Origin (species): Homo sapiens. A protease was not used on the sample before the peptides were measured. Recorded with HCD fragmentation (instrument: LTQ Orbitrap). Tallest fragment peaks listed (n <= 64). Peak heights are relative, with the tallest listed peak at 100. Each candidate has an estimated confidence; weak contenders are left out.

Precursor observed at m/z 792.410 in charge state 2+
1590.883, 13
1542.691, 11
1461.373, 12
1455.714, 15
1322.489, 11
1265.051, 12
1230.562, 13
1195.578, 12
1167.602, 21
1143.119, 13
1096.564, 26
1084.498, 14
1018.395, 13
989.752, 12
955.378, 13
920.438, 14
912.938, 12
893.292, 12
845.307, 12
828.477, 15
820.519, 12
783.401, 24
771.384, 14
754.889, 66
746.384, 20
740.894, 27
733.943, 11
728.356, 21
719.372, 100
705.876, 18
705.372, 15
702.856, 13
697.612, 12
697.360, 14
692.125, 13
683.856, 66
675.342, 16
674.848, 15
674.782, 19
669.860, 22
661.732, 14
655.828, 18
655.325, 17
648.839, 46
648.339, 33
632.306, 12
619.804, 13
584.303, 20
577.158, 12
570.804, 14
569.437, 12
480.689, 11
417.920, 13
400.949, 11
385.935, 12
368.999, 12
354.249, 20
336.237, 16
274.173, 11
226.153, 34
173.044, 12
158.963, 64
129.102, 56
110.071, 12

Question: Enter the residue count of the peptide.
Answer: Peptide length = 16 residues.

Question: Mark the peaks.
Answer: 719.37 [b14²⁺], 754.89 [b15²⁺], 683.86 [b13²⁺], 648.84 [b12²⁺ iso1], 226.15 [b2], 648.34 [b12²⁺], 1096.56 [b9], 783.40 [p-H2O²⁺], 1167.60 [b10], 728.36 [y15²⁺], 354.25 [b3], 746.38 [b15-NH3²⁺], 584.30 [b10²⁺], 675.34 [b13-NH3²⁺], 336.24 [b3-H2O], 828.48 [b7], 674.85 [b13-H2O²⁺], 1455.71 [y15], 1230.56 [y13], 110.07 [Imm-H]

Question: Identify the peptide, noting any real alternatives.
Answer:
- KPKTNMKHMAGAAAAG | confident, 99%

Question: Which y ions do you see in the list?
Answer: y13 and y15.

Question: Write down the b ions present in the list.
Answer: b2, b3, b7, b9, b10, b12, b13, b14 and b15.